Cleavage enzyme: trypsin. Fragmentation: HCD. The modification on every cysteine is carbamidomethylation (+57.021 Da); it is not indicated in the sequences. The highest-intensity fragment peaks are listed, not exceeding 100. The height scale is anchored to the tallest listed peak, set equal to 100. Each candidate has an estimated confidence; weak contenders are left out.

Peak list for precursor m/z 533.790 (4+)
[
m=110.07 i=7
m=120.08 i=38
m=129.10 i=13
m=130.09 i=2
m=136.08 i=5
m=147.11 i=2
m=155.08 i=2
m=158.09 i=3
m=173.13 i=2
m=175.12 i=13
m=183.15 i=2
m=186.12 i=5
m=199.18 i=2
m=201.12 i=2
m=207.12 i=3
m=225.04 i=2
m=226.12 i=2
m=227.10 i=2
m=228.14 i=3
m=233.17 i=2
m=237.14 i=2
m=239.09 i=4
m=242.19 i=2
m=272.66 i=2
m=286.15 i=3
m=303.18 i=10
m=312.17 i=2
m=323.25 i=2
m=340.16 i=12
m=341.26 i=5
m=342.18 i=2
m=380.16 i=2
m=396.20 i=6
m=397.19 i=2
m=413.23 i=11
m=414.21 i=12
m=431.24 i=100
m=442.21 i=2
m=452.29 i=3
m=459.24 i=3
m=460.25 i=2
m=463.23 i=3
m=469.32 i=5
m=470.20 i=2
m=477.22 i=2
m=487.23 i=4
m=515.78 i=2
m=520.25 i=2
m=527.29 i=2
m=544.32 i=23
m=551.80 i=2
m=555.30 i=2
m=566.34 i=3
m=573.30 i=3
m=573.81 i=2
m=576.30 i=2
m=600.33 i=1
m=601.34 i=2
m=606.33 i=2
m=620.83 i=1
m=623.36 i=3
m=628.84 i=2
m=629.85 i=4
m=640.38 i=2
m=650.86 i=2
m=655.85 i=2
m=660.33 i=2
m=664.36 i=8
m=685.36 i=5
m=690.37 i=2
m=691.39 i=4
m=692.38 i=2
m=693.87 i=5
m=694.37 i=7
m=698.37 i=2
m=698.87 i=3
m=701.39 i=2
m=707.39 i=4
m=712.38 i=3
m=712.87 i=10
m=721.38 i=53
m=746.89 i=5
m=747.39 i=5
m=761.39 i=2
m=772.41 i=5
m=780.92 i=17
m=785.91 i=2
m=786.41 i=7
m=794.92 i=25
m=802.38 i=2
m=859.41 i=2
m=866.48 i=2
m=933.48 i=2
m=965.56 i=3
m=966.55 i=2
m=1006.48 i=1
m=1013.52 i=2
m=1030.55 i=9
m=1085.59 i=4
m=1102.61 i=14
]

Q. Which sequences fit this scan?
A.
1) KLVQNGPEVHPGANFIQQR, probability 99%

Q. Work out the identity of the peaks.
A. 175.12 y1, 303.18 y2, 431.24 y3, 544.32 y4, 272.66 y4 2+, 691.39 y5, 1030.55 y9, 515.78 y9 2+, 698.37 y12 2+, 746.89 y13 2+, 242.19 b2, 341.26 b3, 469.32 b4, 640.38 b6, 866.48 b8, 1102.61 b10, 551.80 b10 2+, 600.33 b11 2+, 628.84 b12 2+, 664.36 b13 2+, 721.38 b14 2+, 794.92 b15 2+, 158.09 y1-NH3, 286.15 y2-NH3, 413.23 y3-H2O, 414.21 y3-NH3, 527.29 y4-NH3, 1013.52 y9-NH3, 323.25 b3-H2O, 452.29 b4-NH3, 566.34 b5-NH3, 623.36 b6-NH3, 655.85 b13-NH3 2+, 712.38 b14-H2O 2+, 712.87 b14-NH3 2+, 785.91 b15-H2O 2+, 786.41 b15-NH3 2+, 155.08 int(GP), 226.12 int(PGA), 227.10 int(PE), 228.14 int(VQ), 237.14 int(VH), 340.16 int(PGAN), 342.18 int(VQN), 463.23 int(PEVH), 487.23 int(PGANF), 110.07 immonium H, 120.08 immonium F, 747.39 y13 2+ iso1

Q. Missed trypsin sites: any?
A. Total missed: 1 (after K1).